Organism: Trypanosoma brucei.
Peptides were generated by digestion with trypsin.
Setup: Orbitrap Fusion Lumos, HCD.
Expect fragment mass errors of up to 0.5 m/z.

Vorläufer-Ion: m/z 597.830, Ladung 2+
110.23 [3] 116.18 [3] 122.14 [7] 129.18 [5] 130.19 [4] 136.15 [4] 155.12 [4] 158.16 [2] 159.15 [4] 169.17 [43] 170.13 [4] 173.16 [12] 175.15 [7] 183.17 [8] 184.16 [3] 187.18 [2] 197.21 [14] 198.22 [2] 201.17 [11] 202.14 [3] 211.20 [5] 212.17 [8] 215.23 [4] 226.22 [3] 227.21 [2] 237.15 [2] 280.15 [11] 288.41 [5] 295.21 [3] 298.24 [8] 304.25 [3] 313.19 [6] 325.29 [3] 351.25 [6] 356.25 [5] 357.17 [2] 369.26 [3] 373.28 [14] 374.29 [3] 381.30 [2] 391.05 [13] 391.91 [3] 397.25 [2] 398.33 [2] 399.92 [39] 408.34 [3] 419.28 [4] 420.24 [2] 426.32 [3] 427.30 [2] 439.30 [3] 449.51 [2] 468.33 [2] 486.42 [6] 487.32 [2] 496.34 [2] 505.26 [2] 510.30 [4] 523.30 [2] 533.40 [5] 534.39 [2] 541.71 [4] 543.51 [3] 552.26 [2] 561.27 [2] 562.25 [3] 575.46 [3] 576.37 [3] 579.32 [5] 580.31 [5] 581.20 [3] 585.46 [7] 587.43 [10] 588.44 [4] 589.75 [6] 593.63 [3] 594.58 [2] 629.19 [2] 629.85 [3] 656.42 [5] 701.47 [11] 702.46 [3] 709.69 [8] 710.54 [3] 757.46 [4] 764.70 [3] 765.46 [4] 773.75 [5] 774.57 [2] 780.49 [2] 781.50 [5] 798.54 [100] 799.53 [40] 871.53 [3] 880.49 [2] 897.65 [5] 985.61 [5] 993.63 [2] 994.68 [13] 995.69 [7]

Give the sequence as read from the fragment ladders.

Charge 2+ and m/z 597.830 put the neutral mass of the precursor at 1193.645 Da.

y-ion series, C-terminus onward, starting at 19.018 (water plus a proton):
y1 175.15: +156.13 = R
y3 373.28: +198.13 = tentatively P + T, or V + V, order unknown
y4 486.42: +113.14 = L/I
y5 587.43: +101.01 = T
y6 701.47: +114.04 = N
y7 798.54: +97.07 = P
y8 897.65: +99.11 = V
y9 994.68: +97.03 = P
MH+ minus the last y ion: 199.97 = tentatively A + E, or L/I + S, or T + V, order unknown

We read the b series from the N-terminus, starting from a proton (1.007):
b2 201.17: +200.16 = tentatively A + E, or L/I + S, or T + V, order unknown
b3 298.24: +97.07 = P
b4 397.25: +99.01 = V

These steps get as far as [200.16]PVPNTL[198.13]R, leaving the gaps open. L stands for leucine or isoleucine, which have the same mass.

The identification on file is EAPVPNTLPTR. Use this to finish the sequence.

EA weighs 200.080, for the gap of 200.16.
PT weighs 198.100, for the gap of 198.13.
Total: 1193.640 Da calculated, 1193.645 Da from the precursor.

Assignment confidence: secure
Matched peaks: 158.16: y1-NH3 | 173.16: a2 | 175.15: y1 | 183.17: b2-H2O | 201.17: b2 | 280.15: b3-H2O | 298.24: b3 | 356.25: y3-NH3 | 369.26: a4 | 373.28: y3 | 374.29: y3 isotope | 391.05: y7-H2O++ | 397.25: b4 | 399.92: y7++ | 468.33: y4-H2O | 486.42: y4 | 487.32: y4 isotope | 587.43: y5 | 588.44: y5 isotope | 701.47: y6 | 702.46: y6 isotope | 780.49: y7-H2O | 781.50: y7-NH3 | 798.54: y7 | 799.53: y7 isotope | 897.65: y8 | 994.68: y9 | 995.69: y9 isotope